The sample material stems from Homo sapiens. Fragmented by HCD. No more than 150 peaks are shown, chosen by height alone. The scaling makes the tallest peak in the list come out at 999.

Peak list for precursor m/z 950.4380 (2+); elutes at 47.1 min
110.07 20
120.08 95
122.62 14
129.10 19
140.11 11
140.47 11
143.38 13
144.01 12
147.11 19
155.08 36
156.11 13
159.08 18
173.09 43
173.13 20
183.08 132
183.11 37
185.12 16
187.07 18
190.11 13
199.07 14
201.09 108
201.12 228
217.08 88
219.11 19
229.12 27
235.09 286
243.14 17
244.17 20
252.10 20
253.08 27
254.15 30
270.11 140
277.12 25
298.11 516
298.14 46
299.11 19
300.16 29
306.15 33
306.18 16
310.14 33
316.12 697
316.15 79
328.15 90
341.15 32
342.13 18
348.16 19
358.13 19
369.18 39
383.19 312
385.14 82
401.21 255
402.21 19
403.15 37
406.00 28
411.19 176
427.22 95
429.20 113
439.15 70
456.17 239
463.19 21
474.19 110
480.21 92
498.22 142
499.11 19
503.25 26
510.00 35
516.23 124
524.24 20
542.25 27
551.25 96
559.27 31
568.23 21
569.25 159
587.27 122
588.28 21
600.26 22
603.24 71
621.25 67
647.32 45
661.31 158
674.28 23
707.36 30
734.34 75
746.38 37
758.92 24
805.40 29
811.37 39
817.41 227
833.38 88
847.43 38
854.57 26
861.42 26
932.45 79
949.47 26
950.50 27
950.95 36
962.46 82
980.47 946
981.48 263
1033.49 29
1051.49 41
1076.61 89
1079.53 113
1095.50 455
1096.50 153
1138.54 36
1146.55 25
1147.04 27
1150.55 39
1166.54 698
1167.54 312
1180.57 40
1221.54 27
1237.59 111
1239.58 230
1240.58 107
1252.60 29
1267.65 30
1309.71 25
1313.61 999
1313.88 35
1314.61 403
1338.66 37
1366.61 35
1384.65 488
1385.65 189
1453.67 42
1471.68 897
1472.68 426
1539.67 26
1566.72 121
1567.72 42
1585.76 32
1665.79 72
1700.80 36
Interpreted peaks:
y(2) +TD	235.09
y(6)	661.31
y(7) +R	817.41
y(8) +Y	980.47
y(9) +D	1095.50
y(10) +A	1166.54
y(11) +F	1313.61
y(12) +A	1384.65
y(13) +S	1471.68
b(2) +EA	201.09
b(3) +D	316.12
b(4) +I	429.20
b(5) +S	516.23
b(6) +A	587.27
b(7) +F	734.34
b(11)	1239.58
b(14) +PTE	1566.72
b(15) +V	1665.79
y(2)-H2O	217.08
y(3)-H2O	316.15
y(8)-H2O	962.46
y(13)-H2O	1453.67
b(2)-H2O	183.08
b(3)-H2O	298.11
b(4)-H2O	411.19
b(5)-H2O	498.22
b(6)-H2O	569.25
a(2)	173.09
a(4)	401.21
internal SA	159.08
internal IS-CO	173.13
internal IS-H2O	183.11
internal AD	187.07
internal IS	201.12
internal AF	219.11
internal DI	229.12
internal ADI	300.16
internal SAF	306.15
internal PTE-H2O	310.14
internal PTE	328.15
internal PTEV	427.22
Imm-F	120.08
b(3)-H2O iso1	299.11
a(4) iso1	402.21
b(6) iso1	588.28
y(8) iso1	981.48
y(9) iso1	1096.50
y(10) iso1	1167.54
b(11) iso1	1240.58
y(11) iso1	1314.61
y(12) iso1	1385.65
y(13) iso1	1472.68
b(14) iso1	1567.72
Candidate: EADISAFADYRPTEVTD
Probability: 99%
Elemental formula: C82H122N20O32 | Calculated monoisotopic mass: 1898.8534 Da | Source protein: Dihydrolipoyllysine-residue acetyltransferase component of pyruvate dehydrogenase complex, mitochondrial (DLAT, P10515) | Measured neutral mass: 1898.861 Da